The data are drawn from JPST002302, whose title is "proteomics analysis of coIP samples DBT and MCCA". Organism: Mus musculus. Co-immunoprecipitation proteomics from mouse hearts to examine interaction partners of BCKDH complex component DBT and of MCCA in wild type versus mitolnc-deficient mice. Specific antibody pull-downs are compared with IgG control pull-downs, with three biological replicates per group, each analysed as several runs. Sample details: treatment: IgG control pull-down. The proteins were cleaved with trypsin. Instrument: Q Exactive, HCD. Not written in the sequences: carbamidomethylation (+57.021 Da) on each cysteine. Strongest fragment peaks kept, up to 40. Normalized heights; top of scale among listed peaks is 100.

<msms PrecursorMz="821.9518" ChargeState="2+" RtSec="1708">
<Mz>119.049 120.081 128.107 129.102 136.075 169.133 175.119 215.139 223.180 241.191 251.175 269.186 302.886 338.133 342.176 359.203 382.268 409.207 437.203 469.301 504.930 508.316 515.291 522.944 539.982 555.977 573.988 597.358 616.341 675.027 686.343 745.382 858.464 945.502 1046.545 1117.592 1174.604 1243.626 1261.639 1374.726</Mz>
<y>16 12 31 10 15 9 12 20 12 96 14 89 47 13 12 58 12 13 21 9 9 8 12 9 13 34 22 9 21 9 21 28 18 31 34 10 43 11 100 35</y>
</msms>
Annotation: 128.11 (a1+), 175.12 (y1+), 241.19 (a2+), 251.18 (b2-H2O+), 269.19 (b2+), 342.18 (y3-NH3+), 359.20 (y3+), 382.27 (b3+), 469.30 (b4+), 508.32 (b5-H2O+), 515.29 (y5+), 597.36 (b6+), 616.34 (y6+), 745.38 (y7+), 858.46 (y8+), 945.50 (y9+), 1046.55 (y10+), 1117.59 (y11+), 1174.60 (y12+), 1243.63 (y13-H2O+), 1261.64 (y13+), 1374.73 (y14+)
Shortlist: {"[Acetyl]-LLISGATSLETGVPSR": "85%"}
Elemental formula: C71H123N19O25; Theoretical neutral mass: 1641.8938 Da; Error: -2.9 ppm; Neutral mass: 1641.889 Da; Order not fixed by the main ion series: L1-L2, G12-V13, P14-S15